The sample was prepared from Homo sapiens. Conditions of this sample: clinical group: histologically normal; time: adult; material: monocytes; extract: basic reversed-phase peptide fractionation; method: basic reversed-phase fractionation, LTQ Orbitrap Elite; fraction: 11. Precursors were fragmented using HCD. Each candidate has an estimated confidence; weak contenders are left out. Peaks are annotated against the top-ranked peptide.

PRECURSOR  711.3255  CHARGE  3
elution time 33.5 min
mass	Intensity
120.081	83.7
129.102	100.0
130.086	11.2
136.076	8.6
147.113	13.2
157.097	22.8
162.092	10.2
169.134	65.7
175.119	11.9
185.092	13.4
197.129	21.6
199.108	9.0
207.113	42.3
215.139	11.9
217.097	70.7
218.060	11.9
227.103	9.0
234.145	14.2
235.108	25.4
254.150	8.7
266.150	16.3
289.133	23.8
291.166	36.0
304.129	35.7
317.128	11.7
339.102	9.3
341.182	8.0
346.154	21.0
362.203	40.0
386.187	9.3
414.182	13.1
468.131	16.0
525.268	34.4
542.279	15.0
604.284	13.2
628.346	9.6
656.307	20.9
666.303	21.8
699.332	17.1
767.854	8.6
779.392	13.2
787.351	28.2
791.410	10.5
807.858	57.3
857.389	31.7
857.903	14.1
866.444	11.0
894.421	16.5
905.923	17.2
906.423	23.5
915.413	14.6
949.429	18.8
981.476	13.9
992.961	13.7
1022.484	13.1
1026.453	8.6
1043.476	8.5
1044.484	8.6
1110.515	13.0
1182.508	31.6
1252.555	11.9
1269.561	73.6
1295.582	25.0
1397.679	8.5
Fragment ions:
m/z 120.081: imm(F)
m/z 129.102: y1-H2O
m/z 130.086: y1-NH3
m/z 136.076: imm(Y)
m/z 147.113: y1
m/z 157.097: int VG
m/z 169.134: int PV-CO
m/z 185.092: int SP
m/z 197.129: int PV
m/z 199.108: int PE-CO
m/z 207.113: a2
m/z 217.097: b2-H2O
m/z 218.060: int GC[+57.0215]
m/z 227.103: int PE
m/z 234.145: y2
m/z 235.108: b2
m/z 254.150: int PVG
m/z 289.133: int C[+57.0215]K
m/z 291.166: y3
m/z 304.129: b3-H2O
m/z 317.128: int VGC[+57.0215]
m/z 341.182: int SPVG
m/z 346.154: int GC[+57.0215]K
m/z 362.203: y4
m/z 386.187: int C[+57.0215]KP
m/z 414.182: int PVGC[+57.0215]
m/z 525.268: y5
m/z 542.279: int PVGC[+57.0215]K
m/z 604.284: y16+++
m/z 656.307: y6
m/z 699.332: y12++
m/z 787.351: y7
m/z 807.858: y14++
m/z 857.389: y15++
m/z 905.923: y16++
m/z 906.423: y16++ isotope
m/z 915.413: y8
m/z 949.429: y17++
m/z 1269.561: y11
Interpretation: FSSPVGC[+57.0215]KPEQQMMYAGSK
Chance of being right: 99%
Mods: carbamidomethylation on C7 | Error: +0.5 ppm